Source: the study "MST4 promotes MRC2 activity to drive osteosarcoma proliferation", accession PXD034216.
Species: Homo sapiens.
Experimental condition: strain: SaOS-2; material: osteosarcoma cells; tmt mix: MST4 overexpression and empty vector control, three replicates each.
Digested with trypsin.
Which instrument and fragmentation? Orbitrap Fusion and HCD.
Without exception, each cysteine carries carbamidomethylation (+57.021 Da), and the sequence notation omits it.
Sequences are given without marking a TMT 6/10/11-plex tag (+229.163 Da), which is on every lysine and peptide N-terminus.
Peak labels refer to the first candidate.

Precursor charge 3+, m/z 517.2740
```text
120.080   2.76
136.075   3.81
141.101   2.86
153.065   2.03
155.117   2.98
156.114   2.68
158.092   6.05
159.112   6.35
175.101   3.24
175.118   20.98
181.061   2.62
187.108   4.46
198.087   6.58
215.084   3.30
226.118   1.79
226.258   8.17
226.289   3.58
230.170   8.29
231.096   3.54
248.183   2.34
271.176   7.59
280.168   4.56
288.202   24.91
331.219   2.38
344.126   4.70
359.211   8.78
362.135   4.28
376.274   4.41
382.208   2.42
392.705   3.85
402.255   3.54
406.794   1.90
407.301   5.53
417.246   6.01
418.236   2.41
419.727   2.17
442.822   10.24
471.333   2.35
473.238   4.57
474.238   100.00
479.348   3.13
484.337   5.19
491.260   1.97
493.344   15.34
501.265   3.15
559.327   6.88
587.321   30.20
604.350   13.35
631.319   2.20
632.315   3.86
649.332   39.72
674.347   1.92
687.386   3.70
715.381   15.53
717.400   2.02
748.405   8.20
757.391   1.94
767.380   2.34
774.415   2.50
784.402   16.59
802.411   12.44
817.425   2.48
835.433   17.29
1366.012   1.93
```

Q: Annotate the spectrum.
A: 158.092 y1-17, 159.112 int. SV-28, 175.118 y1, 187.108 int. SV, 230.170 cleaved tag, 231.096 int. TE, 271.176 y2-17, 288.202 y2, 331.219 a1, 344.126 int. MTE-18, 359.211 b1, 362.135 int. MTE, 417.246 y3, 474.238 b2, 501.265 y4-17, 559.327 a3, 587.321 b3, 631.319 y5-18, 649.332 y5, 687.386 a4, 715.381 b4, 748.405 y6, 774.415 a5, 784.402 b5-18, 802.411 b5, 817.425 y7-18, 835.433 y7

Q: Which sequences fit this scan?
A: EDIQSVMTEIR
Assignment confidence: 99%

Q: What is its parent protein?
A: Coatomer subunit beta (COPB1, P53618), residues 470 to 480.

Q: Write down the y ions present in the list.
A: y1, y2, y3, y5, y6 and y7.